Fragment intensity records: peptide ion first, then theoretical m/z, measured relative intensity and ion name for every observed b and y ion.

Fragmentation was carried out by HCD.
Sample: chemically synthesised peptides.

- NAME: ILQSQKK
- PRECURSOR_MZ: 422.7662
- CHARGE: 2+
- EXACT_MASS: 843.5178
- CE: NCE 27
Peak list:
(147.113, 100%) (y(1))
(227.175, 16%) (b(2))
(275.208, 3%) (y(2))
(309.682, 3%) (y(5)++)
(490.298, 24%) (y(4))
(618.357, 57%) (y(5))

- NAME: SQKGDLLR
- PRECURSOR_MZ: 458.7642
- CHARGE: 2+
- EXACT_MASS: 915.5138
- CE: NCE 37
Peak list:
(175.119, 47%) (y(1))
(216.098, 19%) (b(2))
(288.203, 8%) (y(2))
(351.219, 5%) (y(6)++)
(401.287, 51%) (y(3))
(516.314, 11%) (y(4))
(573.336, 100%) (y(5))
(629.325, 1%) (b(6))
(701.430, 69%) (y(6))

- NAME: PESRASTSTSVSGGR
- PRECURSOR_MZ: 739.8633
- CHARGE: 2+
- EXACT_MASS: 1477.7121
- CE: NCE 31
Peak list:
(175.119, 3%) (y(1))
(227.103, 4%) (b(2))
(376.194, 2%) (y(4))
(470.236, 2%) (b(4))
(562.294, 2%) (y(6))
(626.816, 100%) (y(13)++)
(652.807, 1%) (b(14)++)
(691.337, 2%) (y(14)++)
(750.374, 2%) (y(8))
(938.454, 5%) (y(10))
(1009.491, 6%) (y(11))
(1103.533, 3%) (b(11))
(1190.565, 3%) (b(12))
(1304.608, 3%) (b(14))

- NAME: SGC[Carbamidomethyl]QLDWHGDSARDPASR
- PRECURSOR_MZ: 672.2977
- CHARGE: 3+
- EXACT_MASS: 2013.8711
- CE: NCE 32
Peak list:
(145.061, 7%) (b(2))
(175.119, 15%) (y(1))
(305.091, 23%) (b(3))
(430.241, 100%) (y(4))
(433.150, 12%) (b(4))
(516.247, 43%) (y(10)++)
(584.776, 39%) (y(11)++)
(677.816, 65%) (y(12)++)
(735.329, 74%) (y(13)++)
(791.871, 76%) (y(14)++)
(793.326, 20%) (b(14)++)
(855.901, 32%) (y(15)++)
(935.916, 9%) (y(16)++)

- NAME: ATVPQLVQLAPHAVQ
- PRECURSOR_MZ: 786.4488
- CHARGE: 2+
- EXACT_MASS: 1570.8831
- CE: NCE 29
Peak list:
(147.076, 7%) (y(1))
(173.092, 6%) (b(2))
(246.145, 3%) (y(2))
(272.160, 1%) (b(3))
(317.182, 1%) (y(3))
(369.213, 1%) (b(4))
(454.241, 6%) (y(4))
(497.272, 2%) (b(5))
(551.294, 45%) (y(5))
(602.346, 2%) (y(11)++)
(610.356, 5%) (b(6))
(622.331, 24%) (y(6))
(628.362, 1%) (b(12)++)
(650.872, 100%) (y(12)++)
(663.880, 1%) (b(13)++)
(700.406, 8%) (y(13)++)
(709.424, 2%) (b(7))
(713.414, 1%) (b(14)++)
(735.415, 10%) (y(7))
(837.483, 1%) (b(8))
(863.473, 15%) (y(8))
(950.567, 1%) (b(9))
(962.542, 20%) (y(9))
(1021.604, 1%) (b(10))
(1075.626, 15%) (y(10))
(1203.684, 3%) (y(11))
(1255.716, 1%) (b(12))
(1300.737, 32%) (y(12))
(1326.753, 1%) (b(13))
(1399.806, 1%) (y(13))
(1425.821, 1%) (b(14))